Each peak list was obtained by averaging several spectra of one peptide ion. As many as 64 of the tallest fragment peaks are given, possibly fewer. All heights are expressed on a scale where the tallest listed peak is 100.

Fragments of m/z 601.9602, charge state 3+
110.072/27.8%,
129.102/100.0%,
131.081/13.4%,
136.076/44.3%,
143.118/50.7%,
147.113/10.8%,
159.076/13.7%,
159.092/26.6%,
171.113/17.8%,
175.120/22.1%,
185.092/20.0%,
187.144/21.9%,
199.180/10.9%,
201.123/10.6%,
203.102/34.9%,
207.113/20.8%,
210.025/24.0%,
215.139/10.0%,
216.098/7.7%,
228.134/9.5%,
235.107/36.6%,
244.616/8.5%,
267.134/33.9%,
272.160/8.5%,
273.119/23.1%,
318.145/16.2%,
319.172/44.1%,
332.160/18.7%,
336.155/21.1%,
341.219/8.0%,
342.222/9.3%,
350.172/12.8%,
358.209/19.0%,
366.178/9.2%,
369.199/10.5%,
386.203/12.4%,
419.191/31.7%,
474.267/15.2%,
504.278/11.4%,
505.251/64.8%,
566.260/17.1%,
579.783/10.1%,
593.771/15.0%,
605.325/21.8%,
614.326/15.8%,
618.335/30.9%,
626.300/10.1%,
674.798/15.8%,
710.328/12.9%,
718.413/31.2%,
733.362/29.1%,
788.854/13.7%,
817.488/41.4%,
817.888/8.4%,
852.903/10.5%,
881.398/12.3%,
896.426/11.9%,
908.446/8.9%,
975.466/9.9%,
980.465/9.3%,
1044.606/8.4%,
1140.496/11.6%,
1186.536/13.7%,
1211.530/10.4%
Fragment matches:
* 175.12 = y1+
* 319.17 = y3+
* 505.25 = y4+
* 618.34 = y5+
* 733.36 = y6+
* 896.43 = y7+
* 1140.50 = y9+
* 1211.53 = y10+
* 674.80 = y11++
* 788.85 = y13++
* 852.90 = y14++
* 908.45 = b8+
* 1186.54 = b10+
* 593.77 = b10++
* 244.62 = y4-NH3++
* 366.18 = int(VEH)
* 110.07 = imm(H)
* 136.08 = imm(Y)
* 159.09 = imm(W)
Call: VKVEHADEYDLWGSR
ID confidence: very strong
Modified residues: none; Matched intensity: 32%; Protein's organism: Escherichia coli; Order not shown by the fragments: V3-E4, D7-E8, G13-S14

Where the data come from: The sample comes from Escherichia coli. MS2 fragmentation method: HCD.